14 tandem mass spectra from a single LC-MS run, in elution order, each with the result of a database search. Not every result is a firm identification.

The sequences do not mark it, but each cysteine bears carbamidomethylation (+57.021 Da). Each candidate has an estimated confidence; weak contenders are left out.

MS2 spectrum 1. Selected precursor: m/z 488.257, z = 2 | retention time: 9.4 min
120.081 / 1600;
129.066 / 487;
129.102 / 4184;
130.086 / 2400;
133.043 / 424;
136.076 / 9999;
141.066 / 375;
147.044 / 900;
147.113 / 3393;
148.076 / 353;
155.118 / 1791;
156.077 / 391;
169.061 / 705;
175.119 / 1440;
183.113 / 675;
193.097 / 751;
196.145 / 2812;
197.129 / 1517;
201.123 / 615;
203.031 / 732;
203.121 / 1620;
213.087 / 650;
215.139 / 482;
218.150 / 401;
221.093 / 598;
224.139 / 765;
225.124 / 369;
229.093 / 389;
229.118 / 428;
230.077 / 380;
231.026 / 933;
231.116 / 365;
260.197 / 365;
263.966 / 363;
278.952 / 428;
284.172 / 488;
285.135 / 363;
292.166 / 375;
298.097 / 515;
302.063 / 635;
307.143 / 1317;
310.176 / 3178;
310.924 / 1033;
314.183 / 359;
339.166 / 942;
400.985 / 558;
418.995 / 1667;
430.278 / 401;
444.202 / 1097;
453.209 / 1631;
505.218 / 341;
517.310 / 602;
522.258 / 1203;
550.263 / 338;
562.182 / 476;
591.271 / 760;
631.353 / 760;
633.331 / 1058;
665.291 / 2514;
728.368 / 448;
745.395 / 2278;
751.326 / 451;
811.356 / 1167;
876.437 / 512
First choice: VMNNSAALR, fairly high, 90%
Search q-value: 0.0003
Protein match: Zona pellucida sperm-binding protein 2 (ZP2, Q05996)
Species: Homo sapiens
Identified fragments: y7 (745.395); a2 (203.121); y1 (175.119); y6 (631.353); y5 (517.310); y8 (876.437); y7-NH3 (728.368); y4 (430.278); b2 (231.116)

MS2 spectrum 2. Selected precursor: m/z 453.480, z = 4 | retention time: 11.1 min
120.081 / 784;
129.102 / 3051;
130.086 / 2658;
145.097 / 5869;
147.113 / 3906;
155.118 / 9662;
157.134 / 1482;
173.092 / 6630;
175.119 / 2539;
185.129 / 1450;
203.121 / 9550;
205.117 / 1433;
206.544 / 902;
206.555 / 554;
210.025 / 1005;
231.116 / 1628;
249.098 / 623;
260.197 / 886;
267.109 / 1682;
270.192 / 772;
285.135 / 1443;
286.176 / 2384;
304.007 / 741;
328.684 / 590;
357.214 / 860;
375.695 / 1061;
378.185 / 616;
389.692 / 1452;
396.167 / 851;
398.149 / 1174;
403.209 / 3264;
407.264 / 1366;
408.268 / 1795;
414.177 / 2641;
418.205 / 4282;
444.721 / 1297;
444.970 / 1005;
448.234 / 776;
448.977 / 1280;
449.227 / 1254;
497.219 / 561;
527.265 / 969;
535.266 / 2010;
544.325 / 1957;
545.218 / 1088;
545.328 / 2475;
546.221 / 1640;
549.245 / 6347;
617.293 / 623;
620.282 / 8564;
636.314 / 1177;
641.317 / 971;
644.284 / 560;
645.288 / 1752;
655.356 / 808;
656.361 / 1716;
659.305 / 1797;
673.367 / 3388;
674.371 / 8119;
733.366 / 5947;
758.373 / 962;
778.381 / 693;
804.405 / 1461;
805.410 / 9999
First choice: RLPCNHIFHTSCLR, fairly high, 90%
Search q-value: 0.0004
Protein match: E3 ubiquitin-protein ligase synoviolin (SYVN1, Q86TM6)
Species: Homo sapiens
Identified fragments: y1 (175.119); y4 (535.266); b6++ (389.692); precursor-H2O++++ (448.977); precursor-NH3++++ (449.227); y5 (636.314); b5 (641.317); imm(F) (120.081); y3 (448.234); b2 (270.192); b6 (778.381); y6-H2O++ (378.185)
Likely co-fragmented peptide: VMEHFIK (2+, m/z 452.24): y1 (147.113); b2 (231.116); y2 (260.197); y3 (407.264); b4 (497.219); y4 (544.325); b5 (644.284); y5 (673.367); y6 (804.405)

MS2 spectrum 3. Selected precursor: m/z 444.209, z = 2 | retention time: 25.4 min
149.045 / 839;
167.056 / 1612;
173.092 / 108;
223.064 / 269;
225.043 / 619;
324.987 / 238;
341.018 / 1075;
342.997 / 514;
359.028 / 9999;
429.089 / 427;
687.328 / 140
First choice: AESFMFR, low, 60%
Identified fragments: y5 (687.328); a2 (173.092)

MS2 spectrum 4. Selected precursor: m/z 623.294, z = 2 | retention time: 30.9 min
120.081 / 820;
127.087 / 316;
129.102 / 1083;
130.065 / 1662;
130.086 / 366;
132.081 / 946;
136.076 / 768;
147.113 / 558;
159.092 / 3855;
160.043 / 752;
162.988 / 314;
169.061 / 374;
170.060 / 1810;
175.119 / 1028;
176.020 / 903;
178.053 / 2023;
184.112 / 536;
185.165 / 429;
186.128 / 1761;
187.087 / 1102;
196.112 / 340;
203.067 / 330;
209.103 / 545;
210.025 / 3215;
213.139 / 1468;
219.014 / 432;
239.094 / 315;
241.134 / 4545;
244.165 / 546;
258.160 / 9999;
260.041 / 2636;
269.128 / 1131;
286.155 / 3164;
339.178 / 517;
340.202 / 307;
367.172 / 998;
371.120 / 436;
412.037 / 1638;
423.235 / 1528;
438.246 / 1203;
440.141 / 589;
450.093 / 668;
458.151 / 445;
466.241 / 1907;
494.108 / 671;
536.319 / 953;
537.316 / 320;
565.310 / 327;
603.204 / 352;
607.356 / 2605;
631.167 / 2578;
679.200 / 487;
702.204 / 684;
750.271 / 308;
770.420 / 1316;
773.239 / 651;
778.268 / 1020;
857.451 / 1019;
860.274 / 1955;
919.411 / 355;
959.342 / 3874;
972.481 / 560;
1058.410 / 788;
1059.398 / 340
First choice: EGSDSYAITFR, fairly high, 90%
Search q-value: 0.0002
Protein match: 1-phosphatidylinositol 4,5-bisphosphate phosphodiesterase gamma-2 (PLCG2, P16885)
Species: Homo sapiens
Identified fragments: y5 (607.356); y3 (423.235); y6 (770.420); y1 (175.119); y7 (857.451); y4 (536.319); imm(F) (120.081); imm(Y) (136.076); y8 (972.481); b5-H2O (458.151); b4-H2O (371.120); b2-H2O (169.061)

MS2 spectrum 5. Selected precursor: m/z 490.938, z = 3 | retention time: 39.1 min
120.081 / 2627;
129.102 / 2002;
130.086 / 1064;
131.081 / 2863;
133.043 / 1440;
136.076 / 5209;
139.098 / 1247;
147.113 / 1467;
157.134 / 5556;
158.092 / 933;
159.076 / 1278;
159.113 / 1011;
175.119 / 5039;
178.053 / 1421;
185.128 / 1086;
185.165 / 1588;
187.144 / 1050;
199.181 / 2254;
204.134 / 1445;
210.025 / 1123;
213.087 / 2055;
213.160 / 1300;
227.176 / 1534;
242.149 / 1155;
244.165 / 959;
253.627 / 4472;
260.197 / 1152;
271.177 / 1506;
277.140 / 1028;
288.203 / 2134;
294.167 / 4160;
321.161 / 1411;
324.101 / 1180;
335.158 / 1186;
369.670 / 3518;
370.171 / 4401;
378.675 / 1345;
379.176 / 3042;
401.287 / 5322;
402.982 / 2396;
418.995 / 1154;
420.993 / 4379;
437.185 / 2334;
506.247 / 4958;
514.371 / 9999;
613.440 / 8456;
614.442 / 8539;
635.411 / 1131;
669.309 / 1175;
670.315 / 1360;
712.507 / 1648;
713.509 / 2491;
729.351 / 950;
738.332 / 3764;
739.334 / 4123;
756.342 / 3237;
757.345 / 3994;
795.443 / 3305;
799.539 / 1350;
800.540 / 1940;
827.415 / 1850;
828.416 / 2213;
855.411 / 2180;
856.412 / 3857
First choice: SALLFQHEDLIGK, medium, 65% / LLNDTTNSNPLIR, very low, 5%
More than one sequence is compatible with the scan.
Identified fragments under the best match: a2 (131.081); imm(F) (120.081); y1-H2O (129.102); y1 (147.113); y2 (204.134); b2 (159.076); y1-NH3 (130.086); y3++ (159.113); a3 (244.165)
Likely co-fragmented peptide: RHPDYSVVLLLR (3+, m/z 489.95): y1 (175.119); y2 (288.203); b2 (294.167); y3 (401.287); b4 (506.247); y4 (514.371); y5 (613.440); b5 (669.309); y6 (712.507); b6 (756.342); y7 (799.539); b7 (855.411)

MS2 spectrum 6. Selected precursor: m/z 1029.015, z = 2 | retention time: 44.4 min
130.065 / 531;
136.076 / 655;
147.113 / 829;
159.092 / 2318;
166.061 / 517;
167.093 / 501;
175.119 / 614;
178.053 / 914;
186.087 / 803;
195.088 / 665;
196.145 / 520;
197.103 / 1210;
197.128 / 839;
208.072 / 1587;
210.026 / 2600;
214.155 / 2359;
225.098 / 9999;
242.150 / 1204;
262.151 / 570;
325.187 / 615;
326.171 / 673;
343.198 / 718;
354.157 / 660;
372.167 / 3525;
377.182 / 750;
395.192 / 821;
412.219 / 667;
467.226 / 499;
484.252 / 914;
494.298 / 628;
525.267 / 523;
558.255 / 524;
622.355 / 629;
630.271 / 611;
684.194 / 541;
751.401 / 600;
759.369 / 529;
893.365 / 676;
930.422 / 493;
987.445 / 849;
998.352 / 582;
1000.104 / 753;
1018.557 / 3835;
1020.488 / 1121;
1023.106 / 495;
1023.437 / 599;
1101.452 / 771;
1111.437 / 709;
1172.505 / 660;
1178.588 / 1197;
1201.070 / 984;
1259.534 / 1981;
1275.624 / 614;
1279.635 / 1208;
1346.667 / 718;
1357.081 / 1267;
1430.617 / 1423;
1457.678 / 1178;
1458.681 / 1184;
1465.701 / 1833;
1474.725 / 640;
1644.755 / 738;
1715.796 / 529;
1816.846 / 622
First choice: ANLNAVQANMPLNSEETLK, fairly high, 90%
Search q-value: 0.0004
Protein match: Serine/threonine-protein kinase 31 (STK31, Q9BXU1)
Species: Homo sapiens
Identified fragments: b5 (484.252); y1 (147.113); b2 (186.087); y12 (1346.667); y13 (1474.725); y11 (1275.624); b5-NH3 (467.226)

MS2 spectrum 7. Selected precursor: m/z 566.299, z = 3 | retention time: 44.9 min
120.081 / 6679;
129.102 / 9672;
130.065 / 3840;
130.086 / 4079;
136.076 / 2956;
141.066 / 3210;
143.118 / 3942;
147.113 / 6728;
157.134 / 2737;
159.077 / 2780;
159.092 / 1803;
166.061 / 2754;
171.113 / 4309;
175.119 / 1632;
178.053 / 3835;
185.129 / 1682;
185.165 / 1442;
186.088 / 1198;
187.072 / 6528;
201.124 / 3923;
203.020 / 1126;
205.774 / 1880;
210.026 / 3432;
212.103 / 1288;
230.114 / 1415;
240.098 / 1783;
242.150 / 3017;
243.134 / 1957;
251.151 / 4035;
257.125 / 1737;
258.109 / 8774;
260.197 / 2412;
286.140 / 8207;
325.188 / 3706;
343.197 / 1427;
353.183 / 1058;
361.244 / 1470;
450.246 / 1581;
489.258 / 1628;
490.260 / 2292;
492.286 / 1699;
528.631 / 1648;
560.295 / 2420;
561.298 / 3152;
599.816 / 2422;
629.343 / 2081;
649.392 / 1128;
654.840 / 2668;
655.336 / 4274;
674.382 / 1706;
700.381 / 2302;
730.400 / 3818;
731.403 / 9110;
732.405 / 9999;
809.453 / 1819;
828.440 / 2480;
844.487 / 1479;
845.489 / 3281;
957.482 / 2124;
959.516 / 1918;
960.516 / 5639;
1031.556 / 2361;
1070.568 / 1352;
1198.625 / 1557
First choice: ADALQGALEQAHMTLK, high, 99%
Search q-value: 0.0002
Protein match: Centrosome-associated protein CEP250 (CEP250, Q9BV73)
Species: Homo sapiens
Identified fragments: y1-H2O (129.102); b3 (258.109); y1 (147.113); b2 (187.072); y12-NH3++ (655.336); y1-NH3 (130.086); int. GAL (242.150); a2 (159.077); y12-H2O++ (654.840); y7 (828.440); y11++ (599.816); precursor-H2O+++ (560.295); y2 (260.197); y6 (700.381); y8 (957.482); y5 (629.343); b3-H2O (240.098); int. QGA (257.125); y4 (492.286); y11 (1198.625); y3 (361.244); a3 (230.114); y9 (1070.568); b4-H2O (353.183)

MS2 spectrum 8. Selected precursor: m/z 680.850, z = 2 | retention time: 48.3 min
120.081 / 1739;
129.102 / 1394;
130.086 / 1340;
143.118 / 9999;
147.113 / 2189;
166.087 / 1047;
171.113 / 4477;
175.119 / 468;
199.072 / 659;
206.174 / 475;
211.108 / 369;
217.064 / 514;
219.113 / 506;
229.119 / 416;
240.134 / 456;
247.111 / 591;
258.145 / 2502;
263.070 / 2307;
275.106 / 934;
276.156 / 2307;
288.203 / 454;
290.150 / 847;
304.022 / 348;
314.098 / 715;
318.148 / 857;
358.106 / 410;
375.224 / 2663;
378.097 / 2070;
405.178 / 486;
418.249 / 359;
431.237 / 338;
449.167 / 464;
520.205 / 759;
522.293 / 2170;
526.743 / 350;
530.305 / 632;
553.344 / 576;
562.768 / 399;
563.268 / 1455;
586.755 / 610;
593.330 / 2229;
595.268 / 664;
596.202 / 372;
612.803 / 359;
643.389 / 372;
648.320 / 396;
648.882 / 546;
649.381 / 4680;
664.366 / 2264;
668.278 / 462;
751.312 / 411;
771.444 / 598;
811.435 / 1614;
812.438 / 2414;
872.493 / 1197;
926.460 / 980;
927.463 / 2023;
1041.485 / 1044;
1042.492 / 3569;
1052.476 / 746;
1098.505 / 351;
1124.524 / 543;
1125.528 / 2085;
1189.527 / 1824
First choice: EMDITQLVQQR, fairly high, 90%
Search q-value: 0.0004
Protein match: Bone morphogenetic protein 15 (BMP15, O95972)
Species: Homo sapiens
Identified fragments: y7 (872.493); b9-NH3 (1041.485); y4 (530.305); y6 (771.444); y1 (175.119); b3-H2O (358.106); y5 (643.389); y3 (431.237)
Likely co-fragmented peptide: AVM[Oxidation]DDFAAFVEK (2+, m/z 679.82): y1 (147.113); b2 (171.113); y2 (276.156); b3 (318.148); y3 (375.224); y4 (522.293); y5 (593.330); y6 (664.366); y7 (811.435); y8 (926.460)

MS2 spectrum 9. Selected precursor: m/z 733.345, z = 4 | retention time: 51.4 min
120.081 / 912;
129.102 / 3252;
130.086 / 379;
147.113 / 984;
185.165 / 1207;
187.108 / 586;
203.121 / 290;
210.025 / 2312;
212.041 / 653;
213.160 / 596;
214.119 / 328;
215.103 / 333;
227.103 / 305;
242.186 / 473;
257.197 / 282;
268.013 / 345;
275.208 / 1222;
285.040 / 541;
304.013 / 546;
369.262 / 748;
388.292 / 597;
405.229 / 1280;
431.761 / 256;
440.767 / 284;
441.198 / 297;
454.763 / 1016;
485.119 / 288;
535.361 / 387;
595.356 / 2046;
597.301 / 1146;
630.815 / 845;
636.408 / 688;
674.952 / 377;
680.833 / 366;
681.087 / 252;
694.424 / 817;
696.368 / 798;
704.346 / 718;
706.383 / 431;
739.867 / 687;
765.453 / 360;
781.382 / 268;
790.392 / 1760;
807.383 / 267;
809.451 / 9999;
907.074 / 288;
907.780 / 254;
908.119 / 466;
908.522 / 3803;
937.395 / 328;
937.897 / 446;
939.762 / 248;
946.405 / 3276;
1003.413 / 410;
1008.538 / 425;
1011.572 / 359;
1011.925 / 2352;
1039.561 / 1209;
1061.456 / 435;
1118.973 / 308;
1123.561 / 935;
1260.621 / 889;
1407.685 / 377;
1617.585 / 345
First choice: unidentified

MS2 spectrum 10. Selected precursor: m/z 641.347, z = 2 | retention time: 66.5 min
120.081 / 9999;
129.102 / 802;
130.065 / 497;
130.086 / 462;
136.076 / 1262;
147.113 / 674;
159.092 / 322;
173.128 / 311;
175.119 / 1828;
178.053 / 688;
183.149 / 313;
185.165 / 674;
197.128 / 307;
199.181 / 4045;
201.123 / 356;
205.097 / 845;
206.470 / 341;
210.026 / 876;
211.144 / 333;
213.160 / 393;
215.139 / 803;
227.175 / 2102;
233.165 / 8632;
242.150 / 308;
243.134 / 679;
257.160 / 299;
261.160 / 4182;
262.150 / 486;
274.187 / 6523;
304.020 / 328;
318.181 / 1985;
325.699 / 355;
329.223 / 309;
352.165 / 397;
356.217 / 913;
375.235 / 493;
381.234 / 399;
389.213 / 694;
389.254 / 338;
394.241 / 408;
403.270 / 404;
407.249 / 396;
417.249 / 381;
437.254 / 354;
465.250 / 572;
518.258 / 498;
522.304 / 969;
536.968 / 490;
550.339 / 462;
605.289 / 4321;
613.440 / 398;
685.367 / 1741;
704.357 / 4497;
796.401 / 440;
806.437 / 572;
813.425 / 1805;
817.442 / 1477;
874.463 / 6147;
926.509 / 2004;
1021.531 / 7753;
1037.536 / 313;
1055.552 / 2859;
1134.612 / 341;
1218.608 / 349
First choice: FLFGLVSEDVR, high, 99%
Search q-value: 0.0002
Protein match: NACHT, LRR and PYD domains-containing protein 5 (NLRP5, P59047)
Species: Homo sapiens
Identified fragments: imm(F) (120.081); a2 (233.165); y9 (1021.531); y2 (274.187); y8 (874.463); y6 (704.357); y5 (605.289); b2 (261.160); int. LFG (318.181); y1 (175.119); y7 (817.442); int. FG (205.097); y3 (389.213); int. LV-CO (185.165); b4 (465.250); y4 (518.258); int. LV (213.160); int. FGLV (417.249); a4 (437.254); y10 (1134.612); y2-NH3 (257.160)

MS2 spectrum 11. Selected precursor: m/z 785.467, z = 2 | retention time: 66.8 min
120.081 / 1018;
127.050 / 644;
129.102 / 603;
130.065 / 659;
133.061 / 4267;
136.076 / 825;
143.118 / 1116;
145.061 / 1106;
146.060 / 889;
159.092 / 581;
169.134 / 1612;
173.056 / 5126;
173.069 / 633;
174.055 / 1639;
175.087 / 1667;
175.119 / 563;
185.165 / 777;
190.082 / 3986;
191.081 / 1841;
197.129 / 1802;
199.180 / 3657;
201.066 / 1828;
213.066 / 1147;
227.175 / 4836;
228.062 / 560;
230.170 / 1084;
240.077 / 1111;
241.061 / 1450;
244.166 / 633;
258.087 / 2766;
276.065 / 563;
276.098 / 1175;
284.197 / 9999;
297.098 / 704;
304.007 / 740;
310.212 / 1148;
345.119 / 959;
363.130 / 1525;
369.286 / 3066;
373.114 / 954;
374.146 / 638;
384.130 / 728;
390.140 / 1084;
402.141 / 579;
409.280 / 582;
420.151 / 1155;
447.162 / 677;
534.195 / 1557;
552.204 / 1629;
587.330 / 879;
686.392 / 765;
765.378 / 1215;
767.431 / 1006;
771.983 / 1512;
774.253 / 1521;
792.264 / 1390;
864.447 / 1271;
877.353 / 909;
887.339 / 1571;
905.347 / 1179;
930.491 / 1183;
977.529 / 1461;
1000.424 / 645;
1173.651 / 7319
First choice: ILGIPVIVTEQYPK, high, 99%
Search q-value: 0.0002
Protein match: Isochorismatase domain-containing protein 1 (ISOC1, Q96CN7)
Species: Homo sapiens
Identified fragments: b3 (284.197); y10 (1173.651); b2 (227.175); a2 (199.180); y8 (977.529); y7 (864.447); y6 (765.378); int. IPV (310.212); y10++ (587.330); imm(Y) (136.076); y2 (244.166); y1-H2O (129.102); int. PVIV (409.280)

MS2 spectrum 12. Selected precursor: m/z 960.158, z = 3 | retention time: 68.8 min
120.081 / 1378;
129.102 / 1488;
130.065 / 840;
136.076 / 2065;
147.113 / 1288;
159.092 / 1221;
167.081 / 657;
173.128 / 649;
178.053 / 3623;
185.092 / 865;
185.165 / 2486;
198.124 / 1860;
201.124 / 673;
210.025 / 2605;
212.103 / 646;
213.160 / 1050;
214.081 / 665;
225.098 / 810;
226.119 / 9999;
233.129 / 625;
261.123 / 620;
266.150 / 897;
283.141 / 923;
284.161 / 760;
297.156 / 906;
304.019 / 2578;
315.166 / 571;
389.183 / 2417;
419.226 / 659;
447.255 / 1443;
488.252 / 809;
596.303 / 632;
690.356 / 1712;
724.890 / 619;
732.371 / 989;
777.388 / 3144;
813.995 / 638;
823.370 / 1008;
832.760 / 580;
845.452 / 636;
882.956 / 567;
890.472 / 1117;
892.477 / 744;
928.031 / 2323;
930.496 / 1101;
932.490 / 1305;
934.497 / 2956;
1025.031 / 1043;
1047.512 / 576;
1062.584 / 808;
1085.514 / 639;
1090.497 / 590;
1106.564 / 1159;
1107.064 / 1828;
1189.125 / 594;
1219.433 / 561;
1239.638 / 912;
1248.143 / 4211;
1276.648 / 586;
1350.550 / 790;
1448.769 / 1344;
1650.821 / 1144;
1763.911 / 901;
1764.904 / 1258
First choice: GTPQPSVYWVLSDGTEVKPLQFTNSK, fairly high, 90%
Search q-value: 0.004
Protein match: Immunoglobulin superfamily member 10 (IGSF10, Q6WRI0)
Species: Homo sapiens
Identified fragments: y22++ (1248.143); y8 (934.497); imm(Y) (136.076); y19++ isotope (1107.064); y1-H2O (129.102); imm(F) (120.081); y13 (1448.769); y1 (147.113); y16 isotope (1764.904); imm(W) (159.092); y19++ (1106.564); y15 (1650.821); y18++ (1025.031); int. PSVYWV (732.371); y22-NH3++ (1239.638); y16 (1763.911); int. PSV-H2O (266.150); y9 (1062.584); int. PSV (284.161); y7++ (419.226); y5 (596.303); y13++ (724.890)

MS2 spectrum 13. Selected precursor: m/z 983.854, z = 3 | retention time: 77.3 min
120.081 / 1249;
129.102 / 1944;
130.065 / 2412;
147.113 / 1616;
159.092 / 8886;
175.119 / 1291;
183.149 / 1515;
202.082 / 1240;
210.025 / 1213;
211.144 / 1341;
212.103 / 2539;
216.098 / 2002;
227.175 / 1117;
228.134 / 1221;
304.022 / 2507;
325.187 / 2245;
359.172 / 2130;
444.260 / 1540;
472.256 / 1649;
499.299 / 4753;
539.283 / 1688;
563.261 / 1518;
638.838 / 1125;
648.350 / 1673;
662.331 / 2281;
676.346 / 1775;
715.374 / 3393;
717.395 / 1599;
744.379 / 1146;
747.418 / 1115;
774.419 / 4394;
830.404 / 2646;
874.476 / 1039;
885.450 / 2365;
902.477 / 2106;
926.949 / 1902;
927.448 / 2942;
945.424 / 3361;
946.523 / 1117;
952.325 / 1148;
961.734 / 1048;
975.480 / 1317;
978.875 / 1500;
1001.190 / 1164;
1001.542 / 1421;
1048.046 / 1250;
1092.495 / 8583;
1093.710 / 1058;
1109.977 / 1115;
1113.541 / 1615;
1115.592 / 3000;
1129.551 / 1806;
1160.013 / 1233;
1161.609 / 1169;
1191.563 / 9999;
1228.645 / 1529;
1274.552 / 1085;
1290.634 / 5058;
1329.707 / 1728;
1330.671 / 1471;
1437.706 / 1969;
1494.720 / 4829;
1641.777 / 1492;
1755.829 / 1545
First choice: KVIFSEEITNLSQMTLNVQGPSCILK, fairly high, 90%
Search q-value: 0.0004
Protein match: Inactive protein-arginine deiminase type-6 (PADI6, Q6TGC4)
Species: Homo sapiens
Identified fragments: y7 (774.419); y10 (1115.592); y8-NH3 (885.450); y8 (902.477); y1-H2O (129.102); y12 (1329.707); y1 (147.113); y6 (717.395); y9 (1001.542); b2-NH3 (211.144); imm(F) (120.081); b10 (1161.609); b8 (946.523)

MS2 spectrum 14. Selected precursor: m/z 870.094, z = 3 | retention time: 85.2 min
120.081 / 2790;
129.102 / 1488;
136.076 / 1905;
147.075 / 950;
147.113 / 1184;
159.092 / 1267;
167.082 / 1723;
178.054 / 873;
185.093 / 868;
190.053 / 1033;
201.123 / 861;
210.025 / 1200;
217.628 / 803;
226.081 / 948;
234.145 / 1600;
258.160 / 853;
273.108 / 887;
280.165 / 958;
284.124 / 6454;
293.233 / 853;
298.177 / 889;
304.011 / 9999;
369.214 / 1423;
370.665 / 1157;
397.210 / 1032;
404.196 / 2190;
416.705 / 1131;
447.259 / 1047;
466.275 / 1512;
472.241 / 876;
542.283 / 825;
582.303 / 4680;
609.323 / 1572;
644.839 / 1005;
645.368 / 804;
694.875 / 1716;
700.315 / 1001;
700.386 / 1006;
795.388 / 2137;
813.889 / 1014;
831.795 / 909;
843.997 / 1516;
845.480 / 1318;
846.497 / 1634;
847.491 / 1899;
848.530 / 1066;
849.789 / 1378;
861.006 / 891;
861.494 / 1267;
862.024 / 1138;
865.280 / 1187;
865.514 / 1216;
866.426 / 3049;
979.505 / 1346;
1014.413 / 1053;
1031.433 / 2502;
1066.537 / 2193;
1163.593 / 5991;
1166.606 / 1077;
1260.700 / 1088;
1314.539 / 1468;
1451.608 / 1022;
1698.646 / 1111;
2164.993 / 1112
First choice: no peptide assigned

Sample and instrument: The sample originates from Homo sapiens. Single-cell label-free proteomics compared human oocytes at the germinal vesicle (immature) stage with metaphase II oocytes matured in vitro or in vivo, to describe protein changes during maturation and heterogeneity of in vitro matured oocytes. Several oocytes were often taken from the same donor. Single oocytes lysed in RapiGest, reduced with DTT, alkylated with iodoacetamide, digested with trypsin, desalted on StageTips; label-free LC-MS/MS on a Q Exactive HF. Sample details: material: oocyte (single cell); time: germinal vesicle stage; treatment: none (immature). Digest: trypsin. Tandem mass spectra were obtained on Q Exactive HF by means of HCD fragmentation.